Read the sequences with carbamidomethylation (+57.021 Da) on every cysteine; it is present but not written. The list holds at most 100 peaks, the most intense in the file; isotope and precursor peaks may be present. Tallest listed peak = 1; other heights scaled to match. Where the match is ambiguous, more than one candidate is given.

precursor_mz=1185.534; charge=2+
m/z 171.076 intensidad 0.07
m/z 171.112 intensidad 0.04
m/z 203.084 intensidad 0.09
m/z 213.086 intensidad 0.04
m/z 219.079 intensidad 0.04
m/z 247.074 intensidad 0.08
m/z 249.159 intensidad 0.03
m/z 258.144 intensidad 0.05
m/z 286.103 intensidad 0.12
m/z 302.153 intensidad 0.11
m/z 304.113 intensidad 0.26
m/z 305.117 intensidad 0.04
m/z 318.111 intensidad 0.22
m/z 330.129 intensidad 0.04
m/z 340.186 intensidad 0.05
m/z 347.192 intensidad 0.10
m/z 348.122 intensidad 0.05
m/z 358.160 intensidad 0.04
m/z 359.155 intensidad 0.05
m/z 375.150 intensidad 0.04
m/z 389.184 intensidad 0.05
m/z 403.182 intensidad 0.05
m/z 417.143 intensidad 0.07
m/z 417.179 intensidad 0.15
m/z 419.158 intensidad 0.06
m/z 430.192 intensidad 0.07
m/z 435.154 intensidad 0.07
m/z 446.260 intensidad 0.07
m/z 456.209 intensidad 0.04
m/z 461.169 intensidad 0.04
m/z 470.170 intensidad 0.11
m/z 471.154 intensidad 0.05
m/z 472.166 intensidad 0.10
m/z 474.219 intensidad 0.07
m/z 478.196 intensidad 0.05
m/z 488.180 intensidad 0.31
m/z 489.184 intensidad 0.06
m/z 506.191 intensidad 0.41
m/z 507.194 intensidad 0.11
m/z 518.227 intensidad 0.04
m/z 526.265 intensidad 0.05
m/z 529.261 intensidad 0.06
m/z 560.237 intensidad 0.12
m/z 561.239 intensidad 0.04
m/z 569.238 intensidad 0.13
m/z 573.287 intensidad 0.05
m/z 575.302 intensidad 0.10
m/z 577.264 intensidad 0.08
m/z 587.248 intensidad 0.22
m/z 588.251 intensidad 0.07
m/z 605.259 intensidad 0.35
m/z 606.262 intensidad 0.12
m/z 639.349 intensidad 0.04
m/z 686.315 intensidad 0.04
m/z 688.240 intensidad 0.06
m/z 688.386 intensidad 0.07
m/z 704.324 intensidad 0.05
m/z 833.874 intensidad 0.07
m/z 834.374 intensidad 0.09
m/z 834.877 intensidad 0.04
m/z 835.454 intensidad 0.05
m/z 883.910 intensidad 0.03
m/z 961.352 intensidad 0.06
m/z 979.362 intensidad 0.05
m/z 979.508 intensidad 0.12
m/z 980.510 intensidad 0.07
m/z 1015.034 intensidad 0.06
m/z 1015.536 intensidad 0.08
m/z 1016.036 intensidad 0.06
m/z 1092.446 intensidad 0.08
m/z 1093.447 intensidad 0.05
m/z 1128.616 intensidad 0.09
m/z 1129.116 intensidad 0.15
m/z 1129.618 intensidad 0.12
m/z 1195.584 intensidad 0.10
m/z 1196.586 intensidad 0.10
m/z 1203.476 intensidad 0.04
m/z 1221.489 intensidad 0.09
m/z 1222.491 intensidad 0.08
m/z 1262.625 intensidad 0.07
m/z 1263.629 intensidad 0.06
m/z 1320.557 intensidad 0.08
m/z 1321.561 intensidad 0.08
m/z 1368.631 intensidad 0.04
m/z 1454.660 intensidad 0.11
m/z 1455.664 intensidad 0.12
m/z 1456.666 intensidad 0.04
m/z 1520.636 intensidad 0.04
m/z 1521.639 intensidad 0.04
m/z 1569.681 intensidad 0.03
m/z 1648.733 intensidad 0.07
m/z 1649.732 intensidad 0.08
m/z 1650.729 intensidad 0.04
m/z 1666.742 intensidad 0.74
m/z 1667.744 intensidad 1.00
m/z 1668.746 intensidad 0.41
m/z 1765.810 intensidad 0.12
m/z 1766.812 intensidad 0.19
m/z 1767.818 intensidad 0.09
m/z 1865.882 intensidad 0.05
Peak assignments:
| m/z | ion |
|---|---|
| 347.192 | y3+ |
| 446.260 | y4+ |
| 575.302 | y5+ |
| 688.386 | y6+ |
| 835.454 | y7+ |
| 979.508 | y9+ |
| 1195.584 | y11+ |
| 1454.660 | y14+ |
| 1569.681 | y15+ |
| 1666.742 | y16+ |
| 833.874 | y16++ |
| 1765.810 | y17+ |
| 304.113 | b3+ |
| 435.154 | b4+ |
| 506.191 | b5+ |
| 605.259 | b6+ |
| 704.324 | b7+ |
| 258.144 | y2-H2O+ |
| 1648.733 | y16-H2O+ |
| 171.076 | b2-H2O+ |
| 286.103 | b3-H2O+ |
| 417.143 | b4-H2O+ |
| 488.180 | b5-H2O+ |
| 587.248 | b6-H2O+ |
| 686.315 | b7-H2O+ |
| 478.196 | a5+ |
| 577.264 | a6+ |
| 171.112 | int AV |
| 203.084 | int MA |
| 213.086 | int PD |
| 219.079 | int DM-CO |
| 247.074 | int DM |
| 302.153 | int MAV |
| 318.111 | int DMA |
| 348.122 | int TDM |
| 417.179 | int DMAV |
| 419.158 | int TDMA |
| 472.166 | int PDSGD |
| 305.117 | b3+ isotope |
| 489.184 | b5-H2O+ isotope |
| 507.194 | b5+ isotope |
| 588.251 | b6-H2O+ isotope |
| 606.262 | b6+ isotope |
| 834.374 | y16++ isotope |
| 834.877 | y16++ 2nd isotope |
| 980.510 | y9+ isotope |
| 1196.586 | y11+ isotope |
| 1455.664 | y14+ isotope |
| 1456.666 | y14+ 2nd isotope |
| 1649.732 | y16-H2O+ isotope |
| 1650.729 | y16-H2O+ 2nd isotope |
| 1667.744 | y16+ isotope |
| 1668.746 | y16+ 2nd isotope |
| 1766.812 | y17+ isotope |
| 1767.818 | y17+ 2nd isotope |
Ranking:
1) STDMAVVPDSGDSEGSFIEVAEK - very strong
Modified residues: none
Calculated mass: 2369.0581 Da
Intensity explained: 73%
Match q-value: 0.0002
Species: Coprothermobacter proteolyticus

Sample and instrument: The sample: organism: SEM1b microbial consortium (Ruminiclostridium thermocellum, Coprothermobacter proteolyticus, Methanothermobacter thermautotrophicus and others); material: cells from culture; medium: spruce cellulose medium; time: 18 h. Protein digestion was performed with trypsin. Instrument used: Q Exactive. Fragmentation used: HCD.